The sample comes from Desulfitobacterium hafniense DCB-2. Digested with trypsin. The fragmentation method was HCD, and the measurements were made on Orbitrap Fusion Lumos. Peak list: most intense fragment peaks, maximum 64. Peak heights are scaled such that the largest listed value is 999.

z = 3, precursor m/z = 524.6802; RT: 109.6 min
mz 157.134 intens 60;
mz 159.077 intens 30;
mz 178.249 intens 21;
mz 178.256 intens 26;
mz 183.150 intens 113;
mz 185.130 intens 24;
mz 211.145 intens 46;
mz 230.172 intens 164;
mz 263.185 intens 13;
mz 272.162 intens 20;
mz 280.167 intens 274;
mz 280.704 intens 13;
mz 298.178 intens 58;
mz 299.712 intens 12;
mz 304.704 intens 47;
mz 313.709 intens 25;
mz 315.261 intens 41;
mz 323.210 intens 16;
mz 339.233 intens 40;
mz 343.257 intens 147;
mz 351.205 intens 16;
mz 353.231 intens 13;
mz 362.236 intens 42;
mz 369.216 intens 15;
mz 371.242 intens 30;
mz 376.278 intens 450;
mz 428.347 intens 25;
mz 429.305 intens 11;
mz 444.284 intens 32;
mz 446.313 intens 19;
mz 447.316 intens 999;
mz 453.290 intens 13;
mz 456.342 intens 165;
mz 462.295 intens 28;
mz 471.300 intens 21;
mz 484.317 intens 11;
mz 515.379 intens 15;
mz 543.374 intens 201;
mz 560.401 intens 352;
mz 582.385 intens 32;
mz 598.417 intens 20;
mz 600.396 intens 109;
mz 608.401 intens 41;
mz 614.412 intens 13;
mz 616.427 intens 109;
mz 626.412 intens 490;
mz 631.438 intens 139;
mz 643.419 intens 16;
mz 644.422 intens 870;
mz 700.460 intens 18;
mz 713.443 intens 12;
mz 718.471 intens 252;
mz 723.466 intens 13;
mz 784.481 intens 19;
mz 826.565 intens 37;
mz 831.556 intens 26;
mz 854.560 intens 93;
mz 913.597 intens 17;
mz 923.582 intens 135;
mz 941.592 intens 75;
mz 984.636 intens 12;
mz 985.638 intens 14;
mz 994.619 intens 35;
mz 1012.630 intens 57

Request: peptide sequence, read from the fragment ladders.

The precursor has m/z 524.6802 and charge 3+, which gives a neutral mass of 1571.019 Da.

Beginning at water plus a proton (19.018), read the y ions from the C-terminus:
y1 376.278: +357.260 = K(+229.16)
y2 447.316: +71.038 = A
y3 560.401: +113.085 = L/I
y4 631.438: +71.037 = A
y5 718.471: +87.033 = S
y6 831.556: +113.085 = L/I
From the final y ion to the whole peptide (MH+): 740.47 = an unread stretch

b ladder, read from the N-terminal end, beginning with a proton (1.007):
b1 343.257: +342.250 = L/I with the terminal +229.16
b2 456.342: +113.085 = L/I
b3 543.374: +87.032 = S
b4 644.422: +101.048 = T
b6 854.560: +210.138 = a gap consistent with L/I + P
b7 941.592: +87.032 = S
b8 1012.630: +71.038 = A
What is left from the last b ion to MH+ less water: 541.39 = an unread stretch

Joining the ladders at b 644.422 and y 831.556: 97.06 = P

Peptide matched to the spectrum: (+229.16)-LISTPLSALAK(+229.16), computed mass 1571.006 Da. Note that the steps do not separate L from I.

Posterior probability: 0.99
Peak assignments: 157.134 = internal AL-CO, 159.077 = internal SA, 183.150 = internal PL-CO, 185.130 = internal AL, 211.145 = internal PL, 230.172 = whole tag, 272.162 = internal LSA, 280.167 = internal PLS-H2O, 280.704 = y3++, 298.178 = internal PLS, 315.261 = a1, 343.257 = b1, 369.216 = internal PLSA, 376.278 = y1, 428.347 = a2, 429.305 = y2-H2O, 447.316 = y2, 456.342 = b2, 515.379 = a3, 543.374 = b3, 560.401 = y3, 614.412 = y4-NH3, 616.427 = a4, 626.412 = b4-H2O, 631.438 = y4, 644.422 = b4, 700.460 = y5-H2O, 718.471 = y5, 723.466 = b5-H2O, 826.565 = a6, 831.556 = y6, 854.560 = b6, 913.597 = a7, 923.582 = b7-H2O, 941.592 = b7, 984.636 = a8, 985.638 = a8 iso1, 994.619 = b8-H2O, 1012.630 = b8